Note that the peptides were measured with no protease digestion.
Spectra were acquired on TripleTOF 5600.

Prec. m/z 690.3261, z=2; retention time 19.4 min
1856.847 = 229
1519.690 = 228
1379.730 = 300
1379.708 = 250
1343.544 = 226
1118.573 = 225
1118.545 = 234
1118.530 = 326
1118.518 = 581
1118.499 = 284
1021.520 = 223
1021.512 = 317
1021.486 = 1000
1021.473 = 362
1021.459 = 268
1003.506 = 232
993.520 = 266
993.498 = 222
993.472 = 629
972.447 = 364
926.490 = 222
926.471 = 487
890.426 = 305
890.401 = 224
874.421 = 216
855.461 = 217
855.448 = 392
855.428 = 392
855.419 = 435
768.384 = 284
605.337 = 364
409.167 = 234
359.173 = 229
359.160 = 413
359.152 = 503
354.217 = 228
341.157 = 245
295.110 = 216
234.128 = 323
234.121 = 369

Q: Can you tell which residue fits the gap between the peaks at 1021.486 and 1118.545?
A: The residue matching the gap of 97.059 is proline (P), residue mass 97.053.

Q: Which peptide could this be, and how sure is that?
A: NFDLNRNFPDQ 0.99

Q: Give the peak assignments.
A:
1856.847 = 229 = ?
1519.690 = 228 = ?
1379.730 = 300 = ?
1379.708 = 250 = ?
1343.544 = 226 = ?
1118.573 = 225 = ?
1118.545 = 234 = b9
1118.530 = 326 = ?
1118.518 = 581 = y9
1118.499 = 284 = ?
1021.520 = 223 = ?
1021.512 = 317 = ?
1021.486 = 1000 = b8
1021.473 = 362 = ?
1021.459 = 268 = ?
1003.506 = 232 = y8
993.520 = 266 = ?
993.498 = 222 = a8
993.472 = 629 = ?
972.447 = 364 = ?
926.490 = 222 = ?
926.471 = 487 = ?
890.426 = 305 = ?
890.401 = 224 = y7
874.421 = 216 = b7
855.461 = 217 = ?
855.448 = 392 = ?
855.428 = 392 = ?
855.419 = 435 = ?
768.384 = 284 = ?
605.337 = 364 = ?
409.167 = 234 = ?
359.173 = 229 = NFP internal
359.160 = 413 = y3
359.152 = 503 = ?
354.217 = 228 = ?
341.157 = 245 = ?
295.110 = 216 = ?
234.128 = 323 = ?
234.121 = 369 = a2